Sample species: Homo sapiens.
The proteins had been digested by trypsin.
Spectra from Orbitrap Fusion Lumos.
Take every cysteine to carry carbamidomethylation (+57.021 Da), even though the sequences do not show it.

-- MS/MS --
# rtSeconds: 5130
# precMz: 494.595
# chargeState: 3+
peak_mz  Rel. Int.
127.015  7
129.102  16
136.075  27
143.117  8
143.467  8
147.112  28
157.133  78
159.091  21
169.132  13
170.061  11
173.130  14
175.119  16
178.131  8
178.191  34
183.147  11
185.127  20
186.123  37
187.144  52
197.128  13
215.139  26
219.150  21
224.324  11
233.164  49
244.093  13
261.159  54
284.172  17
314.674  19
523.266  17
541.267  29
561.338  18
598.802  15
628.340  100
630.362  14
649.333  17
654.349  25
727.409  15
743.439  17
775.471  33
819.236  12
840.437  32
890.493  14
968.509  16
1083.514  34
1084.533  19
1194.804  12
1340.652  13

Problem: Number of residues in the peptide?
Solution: The peptide has 12 residues.

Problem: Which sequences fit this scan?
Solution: ALTLDQWLEQHK
Match confidence: high

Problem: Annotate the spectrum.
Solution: {"y1-H2O": 129.10, "y1": 147.11, "a2": 157.13, "imm. W": 159.09, "b2": 185.13, "y2": 284.17, "y4-H2O": 523.27, "y4": 541.27, "y9(2+)": 598.80, "y10(2+)": 649.33, "y5": 654.35, "y6": 840.44, "y7": 968.51, "y8": 1083.51}